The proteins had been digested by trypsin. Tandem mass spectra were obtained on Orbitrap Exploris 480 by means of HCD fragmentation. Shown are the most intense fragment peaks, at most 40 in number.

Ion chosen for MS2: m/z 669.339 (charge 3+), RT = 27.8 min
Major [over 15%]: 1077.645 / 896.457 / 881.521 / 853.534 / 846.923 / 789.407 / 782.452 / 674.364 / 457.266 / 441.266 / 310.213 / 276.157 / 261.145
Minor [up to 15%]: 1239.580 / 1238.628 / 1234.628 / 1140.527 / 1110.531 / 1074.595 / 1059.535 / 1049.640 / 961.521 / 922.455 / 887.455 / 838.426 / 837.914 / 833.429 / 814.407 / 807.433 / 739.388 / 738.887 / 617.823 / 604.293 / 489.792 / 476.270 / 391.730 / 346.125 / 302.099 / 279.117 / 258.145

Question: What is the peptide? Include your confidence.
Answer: DVVDTELC(cam)LKDLETVEK
Certainty: 99%
Competing matches: none found

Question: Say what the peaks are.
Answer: 258.145 (y2-H2O) | 276.157 (y2) | 346.125 (int. DTE) | 476.270 (y4) | 617.823 (y10++) | 674.364 (y11++) | 738.887 (y12++) | 739.388 (y12++ isotope) | 789.407 (y13++) | 833.429 (y7) | 837.914 (y14-H2O++) | 846.923 (y14++) | 887.455 (y15-H2O++) | 896.457 (y15++) | 961.521 (y8) | 1074.595 (y9) | 1234.628 (y10)

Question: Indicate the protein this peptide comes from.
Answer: Ribosome-binding ATPase YchF (ychF, A0A7Y4IQV7), residues 126 to 142.

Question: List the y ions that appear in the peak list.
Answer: y2, y4, y7, y8, y9, y10, y11, y12, y13, y14 and y15.